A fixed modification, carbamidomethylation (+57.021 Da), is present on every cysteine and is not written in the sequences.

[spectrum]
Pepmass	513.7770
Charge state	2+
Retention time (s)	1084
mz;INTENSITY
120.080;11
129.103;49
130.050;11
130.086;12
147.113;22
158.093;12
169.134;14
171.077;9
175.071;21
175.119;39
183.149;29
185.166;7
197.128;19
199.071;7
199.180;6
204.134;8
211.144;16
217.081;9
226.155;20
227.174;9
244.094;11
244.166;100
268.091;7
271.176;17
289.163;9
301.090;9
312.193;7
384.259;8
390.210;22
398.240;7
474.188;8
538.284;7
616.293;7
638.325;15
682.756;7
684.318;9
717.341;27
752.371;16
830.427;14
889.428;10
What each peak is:
- y2, 244.166
- y1-H2O, 129.103
- y6, 717.341
- y1, 147.113
- y2-H2O, 226.155
- b2, 197.128
- y7, 830.427
- a2, 169.134
- y1-NH3, 130.086
- PITEQD internal, 684.318
- y5, 616.293
- PIT internal, 312.193
Interpretation: VPITEQDPK
Estimated confidence: 0.99
Share of listed intensity explained: 46%
Observed mass: 1025.539 Da
Order not shown by the fragments: V1-P2, E5-D7

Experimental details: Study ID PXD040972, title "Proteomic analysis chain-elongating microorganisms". Experimental condition: organism: Clostridium kluyveri-dominated enrichment culture; material: cell pellet; medium: mineral medium. Cleaved with trypsin. Fragmentation: HCD; instrument: Q Exactive.